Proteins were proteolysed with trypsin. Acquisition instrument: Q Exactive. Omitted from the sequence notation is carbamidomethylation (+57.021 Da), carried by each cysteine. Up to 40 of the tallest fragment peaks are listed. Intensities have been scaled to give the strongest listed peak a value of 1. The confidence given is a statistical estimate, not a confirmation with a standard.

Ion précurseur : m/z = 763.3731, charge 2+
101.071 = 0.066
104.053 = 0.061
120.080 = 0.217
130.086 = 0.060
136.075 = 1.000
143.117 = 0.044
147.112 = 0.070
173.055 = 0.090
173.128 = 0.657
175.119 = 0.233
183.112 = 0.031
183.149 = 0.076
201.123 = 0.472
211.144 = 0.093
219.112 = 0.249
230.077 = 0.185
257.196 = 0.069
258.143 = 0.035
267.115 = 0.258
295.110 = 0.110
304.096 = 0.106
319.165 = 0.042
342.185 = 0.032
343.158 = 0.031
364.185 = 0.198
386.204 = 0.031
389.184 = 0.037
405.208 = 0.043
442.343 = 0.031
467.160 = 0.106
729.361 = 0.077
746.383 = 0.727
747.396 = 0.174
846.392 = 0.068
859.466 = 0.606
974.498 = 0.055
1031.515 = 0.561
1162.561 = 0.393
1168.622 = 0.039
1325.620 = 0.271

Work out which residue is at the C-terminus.
Arginine (R)

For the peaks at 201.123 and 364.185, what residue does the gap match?
A gap of 163.062 fits tyrosine (Y), residue mass 163.063.

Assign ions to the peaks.
y1 +R (175.119); y3 +TE (405.208); y6 +PLM (746.383); y7 +I (859.466); y8 +D (974.498); y9 +G (1031.515); y10 +M (1162.561); y11 +Y (1325.620); b2 +SI (201.123); b3 +Y (364.185); y6-NH3 (729.361); b2-H2O (183.112); a2 (173.128); internal-GD (173.055); internal-IP-CO (183.149); internal-IP (211.144); internal-YM-CO (267.115); internal-YM (295.110); internal-MGD (304.096); internal-PLM (342.185); internal-YMGD (467.160); M immonium (104.053); Y immonium (136.075)

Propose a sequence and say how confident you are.
SIYMGDIPLMTER
Match confidence: very strong, 99%

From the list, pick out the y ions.
y1, y3, y6, y7, y8, y9, y10 and y11.

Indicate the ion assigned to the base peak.
Assignment for m/z 136.075: Y immonium, i.e. the immonium ion of tyrosine.